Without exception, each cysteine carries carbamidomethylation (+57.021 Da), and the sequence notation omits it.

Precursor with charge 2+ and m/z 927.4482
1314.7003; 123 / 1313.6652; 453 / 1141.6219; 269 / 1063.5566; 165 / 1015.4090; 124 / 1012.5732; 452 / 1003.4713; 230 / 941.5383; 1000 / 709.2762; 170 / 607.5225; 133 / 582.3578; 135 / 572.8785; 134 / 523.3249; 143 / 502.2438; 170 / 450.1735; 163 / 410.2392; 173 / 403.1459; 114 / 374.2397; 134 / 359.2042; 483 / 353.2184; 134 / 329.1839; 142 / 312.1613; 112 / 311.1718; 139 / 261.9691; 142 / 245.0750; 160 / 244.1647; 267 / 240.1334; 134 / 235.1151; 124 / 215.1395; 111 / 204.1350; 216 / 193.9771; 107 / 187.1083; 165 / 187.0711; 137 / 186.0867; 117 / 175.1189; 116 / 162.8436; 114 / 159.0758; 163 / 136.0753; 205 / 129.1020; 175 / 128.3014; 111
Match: DATDYFEAPLLTGTPSR [good]
PTMs: none; Explained intensity: 37%; Protein match: Mannosyl-oligosaccharide glucosidase (TRIADDRAFT_19077, B3RIA9); Protein positions: 312-328; Stretches of unproven order: D1-A2, T3-D4, Y5-F6, P9-T14, P15-S16
What each peak is: Y immonium at 136.08; a2 at 159.08; y1 at 175.12; b2 at 187.07; y3 at 359.20; b4 at 403.15; y9 at 941.54; y10 at 1012.57; y11 at 1141.62

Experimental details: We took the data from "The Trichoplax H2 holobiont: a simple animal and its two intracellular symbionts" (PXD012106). The biological material was derived from Trichoplax sp. H2. Experimental condition: material: whole animals. Enzymatic digestion was performed using trypsin. Spectra were recorded on Q Exactive using HCD fragmentation.